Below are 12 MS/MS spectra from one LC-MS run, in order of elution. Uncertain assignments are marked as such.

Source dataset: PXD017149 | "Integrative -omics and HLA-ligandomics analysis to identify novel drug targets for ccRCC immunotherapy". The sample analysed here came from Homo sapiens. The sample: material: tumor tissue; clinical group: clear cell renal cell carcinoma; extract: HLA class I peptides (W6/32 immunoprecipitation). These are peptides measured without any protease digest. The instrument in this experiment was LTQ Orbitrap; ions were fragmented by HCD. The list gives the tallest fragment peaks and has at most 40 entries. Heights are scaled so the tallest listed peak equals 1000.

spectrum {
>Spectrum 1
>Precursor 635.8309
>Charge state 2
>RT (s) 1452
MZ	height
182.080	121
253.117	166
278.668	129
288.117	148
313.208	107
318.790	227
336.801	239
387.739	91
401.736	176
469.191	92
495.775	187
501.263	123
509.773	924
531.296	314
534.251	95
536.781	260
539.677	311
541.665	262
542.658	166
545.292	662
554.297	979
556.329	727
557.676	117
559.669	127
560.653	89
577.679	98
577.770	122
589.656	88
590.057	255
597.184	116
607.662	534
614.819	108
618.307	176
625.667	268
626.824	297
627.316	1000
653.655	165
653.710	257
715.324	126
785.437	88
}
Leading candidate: RRKDFVSEAY
How sure: 99%
Matched intensity: 48% | Observed mass: 1269.647 Da
Fragment assignments:
182.080	y1
253.117	y2
469.191	y4
715.324	y6
313.208	b2
556.329	b4
401.736	b6++
509.773	b8++
545.292	b9++
785.437	b6-NH3
501.263	b8-NH3++
536.781	b9-NH3++
626.824	precursor-H2O++
627.316	precursor-NH3++
288.117	int. SEA

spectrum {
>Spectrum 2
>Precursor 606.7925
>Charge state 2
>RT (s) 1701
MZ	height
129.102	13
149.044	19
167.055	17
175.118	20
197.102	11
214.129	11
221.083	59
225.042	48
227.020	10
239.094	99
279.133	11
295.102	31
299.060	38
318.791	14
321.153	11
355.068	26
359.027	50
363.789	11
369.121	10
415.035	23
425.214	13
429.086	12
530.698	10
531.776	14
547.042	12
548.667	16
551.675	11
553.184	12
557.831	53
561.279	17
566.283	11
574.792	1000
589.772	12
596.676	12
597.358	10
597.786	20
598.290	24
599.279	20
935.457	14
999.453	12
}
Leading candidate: GRM(ox)ENLASYR
How sure: 90%
Matched intensity: 62% | Observed mass: 1211.570 Da
Fragment assignments:
175.118	y1
425.214	y3
999.453	y8
214.129	b2
321.153	y2-NH3
935.457	y8-CH4SO
197.102	b2-NH3
574.792	precursor-CH4SO++
597.786	precursor-H2O++
598.290	precursor-NH3++

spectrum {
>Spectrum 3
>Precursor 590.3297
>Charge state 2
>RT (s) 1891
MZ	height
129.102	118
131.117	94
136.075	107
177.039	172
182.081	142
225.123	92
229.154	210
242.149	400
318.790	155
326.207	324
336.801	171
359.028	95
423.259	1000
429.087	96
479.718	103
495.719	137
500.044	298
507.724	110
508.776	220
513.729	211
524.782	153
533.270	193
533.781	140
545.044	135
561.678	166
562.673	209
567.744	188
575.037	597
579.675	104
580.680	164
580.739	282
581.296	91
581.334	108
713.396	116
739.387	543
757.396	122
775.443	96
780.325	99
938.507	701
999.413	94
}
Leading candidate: IQYSKHPPPL
How sure: 99%
Matched intensity: 45% | Observed mass: 1178.645 Da
Fragment assignments:
229.154	y2
326.207	y3
423.259	y4
775.443	y7
938.507	y8
533.781	y9++
242.149	b2
757.396	b6
524.782	b9++
225.123	b2-NH3
739.387	b6-H2O
136.075	imm Y

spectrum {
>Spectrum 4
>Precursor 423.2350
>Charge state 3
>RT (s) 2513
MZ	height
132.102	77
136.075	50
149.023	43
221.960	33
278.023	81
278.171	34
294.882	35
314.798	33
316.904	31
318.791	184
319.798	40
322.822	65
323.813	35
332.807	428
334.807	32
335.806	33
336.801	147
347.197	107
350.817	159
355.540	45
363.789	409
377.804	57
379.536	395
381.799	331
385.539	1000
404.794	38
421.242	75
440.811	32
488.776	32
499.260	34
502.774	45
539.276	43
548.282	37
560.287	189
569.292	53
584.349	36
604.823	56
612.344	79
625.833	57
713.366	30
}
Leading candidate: RRLEFRYDL
How sure: 90%
Matched intensity: 11% | Observed mass: 1266.683 Da
Fragment assignments:
132.102	y1
713.366	y5
278.171	b4++
548.282	y4-H2O
421.242	b6-NH3++
502.774	b7-NH3++
560.287	b8-NH3++
136.075	imm Y

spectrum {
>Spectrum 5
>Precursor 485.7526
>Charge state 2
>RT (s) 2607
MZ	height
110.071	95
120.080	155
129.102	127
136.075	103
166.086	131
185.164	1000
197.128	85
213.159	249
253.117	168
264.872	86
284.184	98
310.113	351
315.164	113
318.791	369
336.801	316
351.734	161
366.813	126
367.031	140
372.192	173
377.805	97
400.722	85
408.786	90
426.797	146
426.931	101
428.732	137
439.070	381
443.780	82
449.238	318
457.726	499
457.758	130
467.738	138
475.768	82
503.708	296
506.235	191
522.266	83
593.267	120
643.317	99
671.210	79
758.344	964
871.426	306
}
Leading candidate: VIDGHPVSF
How sure: 99%
Matched intensity: 47% | Observed mass: 969.491 Da
Fragment assignments:
166.086	y1
253.117	y2
449.238	y4
643.317	y6
758.344	y7
871.426	y8
213.159	b2
522.266	b5
185.164	a2
197.128	int. PV
310.113	int. DGH
110.071	imm H
120.080	imm F

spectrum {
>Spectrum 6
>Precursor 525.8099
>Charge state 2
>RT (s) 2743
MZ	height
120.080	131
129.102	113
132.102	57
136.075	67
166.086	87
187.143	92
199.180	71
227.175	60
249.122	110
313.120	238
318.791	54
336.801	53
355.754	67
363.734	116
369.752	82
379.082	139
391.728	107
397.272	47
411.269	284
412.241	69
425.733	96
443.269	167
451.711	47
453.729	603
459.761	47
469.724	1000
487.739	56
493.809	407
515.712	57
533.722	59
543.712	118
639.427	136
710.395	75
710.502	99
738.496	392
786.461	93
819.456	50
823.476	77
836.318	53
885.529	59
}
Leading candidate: KRLGALVM(ox)F
How sure: 90%
Matched intensity: 33% | Observed mass: 1049.605 Da
Fragment assignments:
166.086	y1
313.120	y2
639.427	b6
738.496	b7
369.752	b7++
885.529	b8
443.269	b8++
249.122	y2-CH4SO
710.502	a7
493.809	precursor-CH4SO++
120.080	imm F

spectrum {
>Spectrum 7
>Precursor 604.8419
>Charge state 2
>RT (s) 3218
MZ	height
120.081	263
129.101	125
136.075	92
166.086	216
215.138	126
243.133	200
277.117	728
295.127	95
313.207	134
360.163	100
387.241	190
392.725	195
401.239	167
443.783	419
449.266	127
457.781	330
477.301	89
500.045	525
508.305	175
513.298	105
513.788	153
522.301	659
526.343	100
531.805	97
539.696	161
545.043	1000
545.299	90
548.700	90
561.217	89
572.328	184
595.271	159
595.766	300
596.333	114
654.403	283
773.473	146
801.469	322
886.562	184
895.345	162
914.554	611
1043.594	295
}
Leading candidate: KRLQQFLEF
How sure: 99%
Matched intensity: 56% | Observed mass: 1207.669 Da
Fragment assignments:
166.086	y1
295.127	y2
526.343	b4
654.403	b5
801.469	b6
401.239	b6++
914.554	b7
457.781	b7++
1043.594	b8
522.301	b8++
277.117	y2-H2O
392.725	b6-NH3++
449.266	b7-NH3++
513.298	b8-H2O++
513.788	b8-NH3++
773.473	a6
886.562	a7
596.333	precursor-NH3++
215.138	int. LE-CO
243.133	int. LE
120.081	imm F

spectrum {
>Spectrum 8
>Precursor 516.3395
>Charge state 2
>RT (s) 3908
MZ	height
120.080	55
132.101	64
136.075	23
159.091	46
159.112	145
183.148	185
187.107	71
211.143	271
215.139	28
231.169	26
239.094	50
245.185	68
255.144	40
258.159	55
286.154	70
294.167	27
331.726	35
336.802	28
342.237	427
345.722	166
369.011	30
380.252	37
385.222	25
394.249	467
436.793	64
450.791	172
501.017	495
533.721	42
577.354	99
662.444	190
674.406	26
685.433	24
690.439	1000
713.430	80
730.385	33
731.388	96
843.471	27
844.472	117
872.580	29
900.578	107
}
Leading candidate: HRLGLIPLI
How sure: 99%
Matched intensity: 65% | Observed mass: 1030.664 Da
Fragment assignments:
132.101	y1
245.185	y2
342.237	y3
294.167	b2
577.354	b5
690.439	b6
345.722	b6++
394.249	b7++
900.578	b8
450.791	b8++
662.444	a6
872.580	a8
183.148	int. IP-CO
211.143	int. IP

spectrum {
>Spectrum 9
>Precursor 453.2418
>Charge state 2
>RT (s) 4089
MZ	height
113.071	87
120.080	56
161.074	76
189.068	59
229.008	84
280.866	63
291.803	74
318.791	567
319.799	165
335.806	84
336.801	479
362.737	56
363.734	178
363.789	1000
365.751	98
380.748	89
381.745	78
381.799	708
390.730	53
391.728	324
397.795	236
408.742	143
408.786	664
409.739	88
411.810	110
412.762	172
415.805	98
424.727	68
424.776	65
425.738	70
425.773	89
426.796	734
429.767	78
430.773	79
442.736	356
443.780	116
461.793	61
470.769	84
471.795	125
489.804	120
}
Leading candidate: GMLSAITNV
How sure: 60%
Observed mass: 904.469 Da
Fragment assignments:
189.068	b2
161.074	a2

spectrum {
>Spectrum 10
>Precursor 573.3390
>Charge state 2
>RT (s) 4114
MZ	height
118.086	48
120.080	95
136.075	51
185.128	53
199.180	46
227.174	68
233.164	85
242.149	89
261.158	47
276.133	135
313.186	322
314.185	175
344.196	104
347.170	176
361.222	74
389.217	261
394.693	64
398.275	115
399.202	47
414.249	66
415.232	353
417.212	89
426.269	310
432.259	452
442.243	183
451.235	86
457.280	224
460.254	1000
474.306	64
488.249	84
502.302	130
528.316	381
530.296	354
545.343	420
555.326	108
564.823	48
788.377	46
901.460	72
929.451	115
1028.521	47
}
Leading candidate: QLFALLAAIW
How sure: 35%
Observed mass: 1144.663 Da
Fragment assignments:
242.149	b2
389.217	b3
460.254	b4
442.243	b4-H2O
555.326	b5-H2O
361.222	a3
432.259	a4
564.823	precursor-NH3++
120.080	imm F

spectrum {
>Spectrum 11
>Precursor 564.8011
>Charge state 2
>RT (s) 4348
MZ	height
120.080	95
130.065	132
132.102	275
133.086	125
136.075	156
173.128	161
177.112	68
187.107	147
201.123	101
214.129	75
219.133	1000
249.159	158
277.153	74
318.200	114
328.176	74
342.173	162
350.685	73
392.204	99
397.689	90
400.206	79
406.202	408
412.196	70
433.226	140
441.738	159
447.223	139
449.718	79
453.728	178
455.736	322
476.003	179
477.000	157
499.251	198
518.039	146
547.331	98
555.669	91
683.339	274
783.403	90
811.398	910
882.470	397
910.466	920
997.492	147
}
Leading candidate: GRWPWQVSL
How sure: 99%
Matched intensity: 71% | Observed mass: 1127.588 Da
Fragment assignments:
132.102	y1
219.133	y2
318.200	y3
214.129	b2
400.206	b3
683.339	b5
342.173	b5++
811.398	b6
406.202	b6++
910.466	b7
455.736	b7++
997.492	b8
499.251	b8++
201.123	y2-H2O
397.689	b6-NH3++
447.223	b7-NH3++
783.403	a6
882.470	a7
187.107	int. VS
412.196	int. PWQ

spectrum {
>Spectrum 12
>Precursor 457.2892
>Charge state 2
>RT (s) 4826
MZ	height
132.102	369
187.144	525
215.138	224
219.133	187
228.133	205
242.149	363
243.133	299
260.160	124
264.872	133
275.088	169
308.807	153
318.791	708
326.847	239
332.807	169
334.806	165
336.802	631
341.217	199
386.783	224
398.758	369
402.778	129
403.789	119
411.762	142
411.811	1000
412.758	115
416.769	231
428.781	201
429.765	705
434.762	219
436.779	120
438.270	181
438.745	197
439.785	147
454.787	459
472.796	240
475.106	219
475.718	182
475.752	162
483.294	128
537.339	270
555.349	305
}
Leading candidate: GLLGTLVQL
How sure: 60%
Other contenders: AVAVITVQL - 30%
The fragments do not clearly separate these candidates.
Observed mass: 912.564 Da
Fragment assignments (top candidate):
132.102	y1
260.160	y2
341.217	b4
555.349	b6
242.149	y2-H2O
243.133	y2-NH3
537.339	b6-H2O